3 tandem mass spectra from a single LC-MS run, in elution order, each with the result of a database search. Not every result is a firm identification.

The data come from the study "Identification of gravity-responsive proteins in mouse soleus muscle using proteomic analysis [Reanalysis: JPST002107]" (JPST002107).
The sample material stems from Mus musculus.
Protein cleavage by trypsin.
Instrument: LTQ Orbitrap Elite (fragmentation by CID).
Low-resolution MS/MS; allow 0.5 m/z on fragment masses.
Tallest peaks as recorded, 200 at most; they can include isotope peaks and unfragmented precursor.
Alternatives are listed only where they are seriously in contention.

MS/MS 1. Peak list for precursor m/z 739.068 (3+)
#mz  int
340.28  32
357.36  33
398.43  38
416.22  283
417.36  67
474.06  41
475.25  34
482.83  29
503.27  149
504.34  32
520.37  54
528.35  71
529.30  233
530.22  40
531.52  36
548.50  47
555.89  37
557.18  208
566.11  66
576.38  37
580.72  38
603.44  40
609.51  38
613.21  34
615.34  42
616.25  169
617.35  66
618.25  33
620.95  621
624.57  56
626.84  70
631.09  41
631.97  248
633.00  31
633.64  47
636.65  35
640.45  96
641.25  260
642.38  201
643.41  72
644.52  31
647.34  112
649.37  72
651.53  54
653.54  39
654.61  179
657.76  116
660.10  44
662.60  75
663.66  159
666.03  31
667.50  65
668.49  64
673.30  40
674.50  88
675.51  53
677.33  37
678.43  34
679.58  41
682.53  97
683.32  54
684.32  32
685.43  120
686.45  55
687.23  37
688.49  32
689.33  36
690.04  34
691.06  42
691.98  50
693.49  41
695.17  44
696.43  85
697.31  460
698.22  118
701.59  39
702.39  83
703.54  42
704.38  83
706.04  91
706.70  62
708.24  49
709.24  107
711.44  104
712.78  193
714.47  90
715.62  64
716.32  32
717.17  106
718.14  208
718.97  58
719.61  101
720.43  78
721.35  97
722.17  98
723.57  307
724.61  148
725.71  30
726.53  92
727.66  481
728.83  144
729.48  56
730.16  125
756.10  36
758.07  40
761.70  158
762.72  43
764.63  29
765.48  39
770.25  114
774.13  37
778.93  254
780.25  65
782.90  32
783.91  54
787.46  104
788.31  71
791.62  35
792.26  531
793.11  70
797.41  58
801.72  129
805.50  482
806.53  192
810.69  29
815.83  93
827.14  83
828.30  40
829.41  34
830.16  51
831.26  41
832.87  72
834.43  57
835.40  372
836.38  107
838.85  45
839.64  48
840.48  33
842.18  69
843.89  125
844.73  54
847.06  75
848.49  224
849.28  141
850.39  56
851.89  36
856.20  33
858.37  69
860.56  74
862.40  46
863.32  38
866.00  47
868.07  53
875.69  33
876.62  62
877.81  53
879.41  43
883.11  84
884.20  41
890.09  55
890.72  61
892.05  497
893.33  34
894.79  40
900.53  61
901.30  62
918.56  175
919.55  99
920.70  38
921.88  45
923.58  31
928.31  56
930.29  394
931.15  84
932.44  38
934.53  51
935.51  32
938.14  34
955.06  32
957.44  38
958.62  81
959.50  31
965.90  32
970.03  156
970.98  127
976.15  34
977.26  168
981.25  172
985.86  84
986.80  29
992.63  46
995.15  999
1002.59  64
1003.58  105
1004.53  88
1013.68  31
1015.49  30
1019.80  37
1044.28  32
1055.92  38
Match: QVEYLVNEK[+57.0215]HIYLLPSGR (low, 45%); QVEYLVNEKH[+57.0215]IYLLPSGR (very low, 25%)
Neutral mass: 2214.182 Da
Peak assignments for the first candidate: 620.95 is y10^2; 792.26 is y13^2; 805.50 is y7; 930.29 is y15^2; 416.22 is y4; 529.30 is y5; 848.49 is y14^2; 642.38 is y6; 806.53 is y7 iso1; 918.56 is y8; 616.25 is b5-NH3; 843.89 is b13^2; 685.43 is y11^2; 787.46 is b12^2 or y7-H2O; 919.55 is y8 iso1; 706.04 is b11^2; 704.38 is a6; 643.41 is y6 iso1; 417.36 is y4 iso1; 617.35 is b5-NH3 iso1; 530.22 is y5 iso1

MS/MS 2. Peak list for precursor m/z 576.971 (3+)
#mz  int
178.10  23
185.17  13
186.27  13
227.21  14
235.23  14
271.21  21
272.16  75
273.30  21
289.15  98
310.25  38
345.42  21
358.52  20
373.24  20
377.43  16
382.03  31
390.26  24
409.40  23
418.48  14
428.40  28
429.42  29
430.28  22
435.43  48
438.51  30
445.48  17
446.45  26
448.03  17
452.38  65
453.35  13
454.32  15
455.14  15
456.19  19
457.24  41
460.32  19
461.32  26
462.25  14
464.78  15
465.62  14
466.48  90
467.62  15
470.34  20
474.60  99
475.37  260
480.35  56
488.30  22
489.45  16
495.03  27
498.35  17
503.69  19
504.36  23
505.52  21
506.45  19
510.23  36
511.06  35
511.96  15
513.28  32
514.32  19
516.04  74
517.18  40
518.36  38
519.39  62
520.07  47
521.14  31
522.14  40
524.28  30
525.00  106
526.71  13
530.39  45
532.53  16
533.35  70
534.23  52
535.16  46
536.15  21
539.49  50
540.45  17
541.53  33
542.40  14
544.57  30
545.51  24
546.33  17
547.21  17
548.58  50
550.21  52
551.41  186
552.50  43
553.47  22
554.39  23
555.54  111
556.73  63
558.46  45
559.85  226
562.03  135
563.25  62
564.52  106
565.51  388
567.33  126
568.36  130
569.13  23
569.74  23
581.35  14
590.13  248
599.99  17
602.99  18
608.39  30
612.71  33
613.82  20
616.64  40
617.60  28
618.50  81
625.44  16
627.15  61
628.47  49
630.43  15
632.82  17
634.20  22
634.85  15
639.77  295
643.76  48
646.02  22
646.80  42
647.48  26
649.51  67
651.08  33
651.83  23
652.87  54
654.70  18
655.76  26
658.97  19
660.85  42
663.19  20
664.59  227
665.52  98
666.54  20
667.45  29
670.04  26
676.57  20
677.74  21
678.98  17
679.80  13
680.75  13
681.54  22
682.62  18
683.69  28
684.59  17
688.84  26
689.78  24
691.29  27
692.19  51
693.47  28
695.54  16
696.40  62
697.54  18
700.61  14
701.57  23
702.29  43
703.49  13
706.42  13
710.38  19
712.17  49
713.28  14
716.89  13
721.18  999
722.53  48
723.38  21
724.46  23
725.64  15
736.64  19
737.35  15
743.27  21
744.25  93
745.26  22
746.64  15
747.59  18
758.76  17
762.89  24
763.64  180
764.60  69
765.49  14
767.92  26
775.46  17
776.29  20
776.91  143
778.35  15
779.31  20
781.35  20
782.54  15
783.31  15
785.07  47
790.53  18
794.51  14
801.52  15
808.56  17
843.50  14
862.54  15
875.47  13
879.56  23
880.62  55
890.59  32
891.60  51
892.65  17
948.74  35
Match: none found
Neutral mass: 1727.891 Da

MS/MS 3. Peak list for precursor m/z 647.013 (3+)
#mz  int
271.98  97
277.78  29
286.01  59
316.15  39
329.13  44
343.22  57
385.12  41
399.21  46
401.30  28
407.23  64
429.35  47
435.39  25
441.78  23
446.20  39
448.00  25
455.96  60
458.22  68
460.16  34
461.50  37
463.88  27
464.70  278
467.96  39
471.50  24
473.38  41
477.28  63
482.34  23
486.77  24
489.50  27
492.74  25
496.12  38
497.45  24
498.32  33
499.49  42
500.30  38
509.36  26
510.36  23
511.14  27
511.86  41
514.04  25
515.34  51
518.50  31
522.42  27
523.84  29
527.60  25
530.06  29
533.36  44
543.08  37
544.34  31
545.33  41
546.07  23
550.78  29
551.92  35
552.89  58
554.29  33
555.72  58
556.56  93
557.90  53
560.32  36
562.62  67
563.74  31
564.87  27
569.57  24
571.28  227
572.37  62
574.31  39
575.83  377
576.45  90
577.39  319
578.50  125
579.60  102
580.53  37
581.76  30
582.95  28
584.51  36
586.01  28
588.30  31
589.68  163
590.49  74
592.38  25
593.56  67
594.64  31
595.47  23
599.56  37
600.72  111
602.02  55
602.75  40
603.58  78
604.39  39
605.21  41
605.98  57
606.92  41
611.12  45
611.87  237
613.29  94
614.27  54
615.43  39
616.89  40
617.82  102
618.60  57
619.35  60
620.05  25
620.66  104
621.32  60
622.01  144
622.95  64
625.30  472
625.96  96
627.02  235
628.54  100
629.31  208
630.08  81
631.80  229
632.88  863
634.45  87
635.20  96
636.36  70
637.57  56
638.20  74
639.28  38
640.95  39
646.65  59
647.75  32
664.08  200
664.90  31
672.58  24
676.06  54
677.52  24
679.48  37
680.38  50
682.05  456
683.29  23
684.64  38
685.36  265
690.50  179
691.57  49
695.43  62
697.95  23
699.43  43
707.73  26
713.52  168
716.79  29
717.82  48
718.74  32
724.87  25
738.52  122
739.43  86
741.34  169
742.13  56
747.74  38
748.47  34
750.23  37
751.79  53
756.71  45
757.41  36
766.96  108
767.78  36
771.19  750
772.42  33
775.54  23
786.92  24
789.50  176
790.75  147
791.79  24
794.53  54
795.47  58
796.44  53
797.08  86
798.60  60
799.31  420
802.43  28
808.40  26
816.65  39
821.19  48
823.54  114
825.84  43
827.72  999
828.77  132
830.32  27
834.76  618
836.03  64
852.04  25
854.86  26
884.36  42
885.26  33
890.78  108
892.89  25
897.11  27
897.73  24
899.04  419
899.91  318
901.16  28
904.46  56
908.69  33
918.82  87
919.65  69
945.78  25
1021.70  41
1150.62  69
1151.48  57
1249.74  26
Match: [+43.0058]-VEADLAGHGQEVLIGLFK (fairly high, 85%)
Intensity explained: 30%
Bond coverage: 12 of 17
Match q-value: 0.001
Neutral mass: 1938.017 Da
Peak assignments: 834.76 is y16^2; 625.30 is b12^2; 682.05 is b13^2; 799.31 is y15^2; 899.04 is y17^2; 575.83 is b11^2; 577.39 is y5; 685.36 is y13^2; 611.87 is y11-H2O^2; 571.28 is b5; 690.50 is y6; 789.50 is y7; 741.34 is y14^2; 578.50 is y5 iso1; 738.52 is b14^2; 823.54 is b16^2; 766.96 is b15^2; 1150.62 is b11; 458.22 is b4; 572.37 is b5 iso1; 343.22 is b3; 1151.48 is b11 iso1; 691.57 is y6 iso1; 699.43 is b7